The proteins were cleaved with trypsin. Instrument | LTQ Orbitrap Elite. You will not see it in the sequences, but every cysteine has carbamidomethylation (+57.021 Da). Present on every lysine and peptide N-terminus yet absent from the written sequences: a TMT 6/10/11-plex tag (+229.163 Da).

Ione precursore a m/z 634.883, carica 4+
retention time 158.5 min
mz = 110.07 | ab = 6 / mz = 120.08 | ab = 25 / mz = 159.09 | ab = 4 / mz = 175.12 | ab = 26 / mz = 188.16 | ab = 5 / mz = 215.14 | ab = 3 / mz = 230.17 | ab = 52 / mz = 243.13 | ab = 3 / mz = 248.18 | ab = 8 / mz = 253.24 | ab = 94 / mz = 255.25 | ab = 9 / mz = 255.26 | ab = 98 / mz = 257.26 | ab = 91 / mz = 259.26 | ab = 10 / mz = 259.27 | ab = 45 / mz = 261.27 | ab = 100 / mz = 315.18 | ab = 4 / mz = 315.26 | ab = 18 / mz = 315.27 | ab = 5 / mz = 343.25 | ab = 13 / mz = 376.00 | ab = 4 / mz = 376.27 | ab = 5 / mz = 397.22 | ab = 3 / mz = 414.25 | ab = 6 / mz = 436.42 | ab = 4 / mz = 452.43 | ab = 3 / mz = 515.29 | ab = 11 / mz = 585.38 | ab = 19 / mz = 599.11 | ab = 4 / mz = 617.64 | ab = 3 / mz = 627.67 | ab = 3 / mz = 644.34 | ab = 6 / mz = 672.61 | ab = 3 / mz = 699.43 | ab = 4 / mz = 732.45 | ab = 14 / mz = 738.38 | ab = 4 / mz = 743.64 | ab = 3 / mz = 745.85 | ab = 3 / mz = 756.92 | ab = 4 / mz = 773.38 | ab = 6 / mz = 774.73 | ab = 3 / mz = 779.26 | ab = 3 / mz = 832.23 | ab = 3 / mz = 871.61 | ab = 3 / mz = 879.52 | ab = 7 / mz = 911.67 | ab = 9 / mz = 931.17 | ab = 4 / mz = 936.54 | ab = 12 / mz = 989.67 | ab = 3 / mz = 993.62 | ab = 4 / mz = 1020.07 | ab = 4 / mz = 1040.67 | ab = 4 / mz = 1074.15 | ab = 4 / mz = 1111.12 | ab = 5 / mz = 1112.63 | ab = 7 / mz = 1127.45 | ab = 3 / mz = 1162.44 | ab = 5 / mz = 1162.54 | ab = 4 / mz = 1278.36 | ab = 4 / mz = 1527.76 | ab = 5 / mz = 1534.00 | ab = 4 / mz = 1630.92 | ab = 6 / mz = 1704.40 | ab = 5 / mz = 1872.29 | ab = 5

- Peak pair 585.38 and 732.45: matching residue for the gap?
  A residue mass of 147.07, that of phenylalanine (F), matches the observed gap of 147.07.

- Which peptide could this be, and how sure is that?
  1. ILEFFGLKKEETPAAR (confident)

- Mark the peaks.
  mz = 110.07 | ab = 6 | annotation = none / mz = 120.08 | ab = 25 | annotation = imm. F / mz = 159.09 | ab = 4 | annotation = none / mz = 175.12 | ab = 26 | annotation = y1 / mz = 188.16 | ab = 5 | annotation = none / mz = 215.14 | ab = 3 | annotation = none / mz = 230.17 | ab = 52 | annotation = whole tag / mz = 243.13 | ab = 3 | annotation = none / mz = 248.18 | ab = 8 | annotation = none / mz = 253.24 | ab = 94 | annotation = none / mz = 255.25 | ab = 9 | annotation = none / mz = 255.26 | ab = 98 | annotation = none / mz = 257.26 | ab = 91 | annotation = none / mz = 259.26 | ab = 10 | annotation = none / mz = 259.27 | ab = 45 | annotation = none / mz = 261.27 | ab = 100 | annotation = none / mz = 315.18 | ab = 4 | annotation = none / mz = 315.26 | ab = 18 | annotation = a1 / mz = 315.27 | ab = 5 | annotation = none / mz = 343.25 | ab = 13 | annotation = b1 / mz = 376.00 | ab = 4 | annotation = none / mz = 376.27 | ab = 5 | annotation = none / mz = 397.22 | ab = 3 | annotation = y4-NH3 / mz = 414.25 | ab = 6 | annotation = y4 / mz = 436.42 | ab = 4 | annotation = none / mz = 452.43 | ab = 3 | annotation = none / mz = 515.29 | ab = 11 | annotation = y5 / mz = 585.38 | ab = 19 | annotation = b3 / mz = 599.11 | ab = 4 | annotation = none / mz = 617.64 | ab = 3 | annotation = none / mz = 627.67 | ab = 3 | annotation = none / mz = 644.34 | ab = 6 | annotation = y6 / mz = 672.61 | ab = 3 | annotation = none / mz = 699.43 | ab = 4 | annotation = none / mz = 732.45 | ab = 14 | annotation = b4 / mz = 738.38 | ab = 4 | annotation = none / mz = 743.64 | ab = 3 | annotation = none / mz = 745.85 | ab = 3 | annotation = none / mz = 756.92 | ab = 4 | annotation = none / mz = 773.38 | ab = 6 | annotation = y7 / mz = 774.73 | ab = 3 | annotation = none / mz = 779.26 | ab = 3 | annotation = none / mz = 832.23 | ab = 3 | annotation = none / mz = 871.61 | ab = 3 | annotation = none / mz = 879.52 | ab = 7 | annotation = b5 / mz = 911.67 | ab = 9 | annotation = none / mz = 931.17 | ab = 4 | annotation = none / mz = 936.54 | ab = 12 | annotation = b6 / mz = 989.67 | ab = 3 | annotation = none / mz = 993.62 | ab = 4 | annotation = none / mz = 1020.07 | ab = 4 | annotation = none / mz = 1040.67 | ab = 4 | annotation = none / mz = 1074.15 | ab = 4 | annotation = none / mz = 1111.12 | ab = 5 | annotation = none / mz = 1112.63 | ab = 7 | annotation = y8-H2O / mz = 1127.45 | ab = 3 | annotation = none / mz = 1162.44 | ab = 5 | annotation = none / mz = 1162.54 | ab = 4 | annotation = none / mz = 1278.36 | ab = 4 | annotation = none / mz = 1527.76 | ab = 5 | annotation = none / mz = 1534.00 | ab = 4 | annotation = none / mz = 1630.92 | ab = 6 | annotation = none / mz = 1704.40 | ab = 5 | annotation = none / mz = 1872.29 | ab = 5 | annotation = none

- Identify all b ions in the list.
  b1, b3, b4, b5 and b6.

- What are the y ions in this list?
  y1, y4, y5, y6 and y7.

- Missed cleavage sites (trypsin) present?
  Missed cleavages: 2; C-terminal to K8 and K9.